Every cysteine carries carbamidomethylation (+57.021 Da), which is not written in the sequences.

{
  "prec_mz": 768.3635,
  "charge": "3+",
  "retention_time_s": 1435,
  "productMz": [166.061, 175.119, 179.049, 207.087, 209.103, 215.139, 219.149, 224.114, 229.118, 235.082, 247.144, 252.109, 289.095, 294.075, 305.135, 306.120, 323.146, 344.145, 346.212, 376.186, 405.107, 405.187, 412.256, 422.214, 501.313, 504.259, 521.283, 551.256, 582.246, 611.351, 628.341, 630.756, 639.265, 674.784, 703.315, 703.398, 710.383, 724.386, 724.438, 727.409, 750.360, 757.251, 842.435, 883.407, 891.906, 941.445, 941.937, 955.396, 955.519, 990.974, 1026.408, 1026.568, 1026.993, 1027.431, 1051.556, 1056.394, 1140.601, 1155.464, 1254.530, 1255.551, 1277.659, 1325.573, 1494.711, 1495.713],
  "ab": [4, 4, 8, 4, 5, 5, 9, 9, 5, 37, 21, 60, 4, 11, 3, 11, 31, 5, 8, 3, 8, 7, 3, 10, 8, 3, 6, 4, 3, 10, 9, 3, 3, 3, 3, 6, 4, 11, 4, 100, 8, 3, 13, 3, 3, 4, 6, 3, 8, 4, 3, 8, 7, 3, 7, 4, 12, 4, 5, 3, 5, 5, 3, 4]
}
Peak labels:
ion	m/z
y4+	501.31
y6+	727.41
y7+	842.44
y8+	955.52
y9+	1026.57
y10+	1140.60
y11+	1277.66
y13+	1494.71
y15++	891.91
y16++	941.45
y17++	990.97
b2+	252.11
b3+	323.15
b4+	422.21
b5+	521.28
b7++	405.19
b10++	582.25
b11++	639.27
b12++	674.78
y6-NH3+	710.38
b2-NH3+	235.08
b3-H2O+	305.14
b3-NH3+	306.12
b5-NH3+	504.26
b11-NH3++	630.76
a2+	224.11
int HA	209.10
int ID	229.12
int CQ	289.10
y13+ isotope	1495.71
Hits:
#1 NHAVVCQGCHNAIDPEVQRV [0.99]
Elemental formula: C94H151N33O31S2; Theoretical neutral mass: 2302.0695 Da; Bonds covered: 12 of 19

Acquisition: Sample source (organism): Homo sapiens. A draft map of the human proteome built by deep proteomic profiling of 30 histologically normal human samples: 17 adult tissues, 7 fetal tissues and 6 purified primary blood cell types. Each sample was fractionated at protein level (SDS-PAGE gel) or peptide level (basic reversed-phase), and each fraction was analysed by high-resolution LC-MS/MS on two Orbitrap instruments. Recorded for this sample: clinical group: histologically normal; time: adult; material: monocytes; extract: basic reversed-phase peptide fractionation; method: basic reversed-phase fractionation, LTQ Orbitrap Elite; fraction: 23. Spectra were acquired by HCD fragmentation.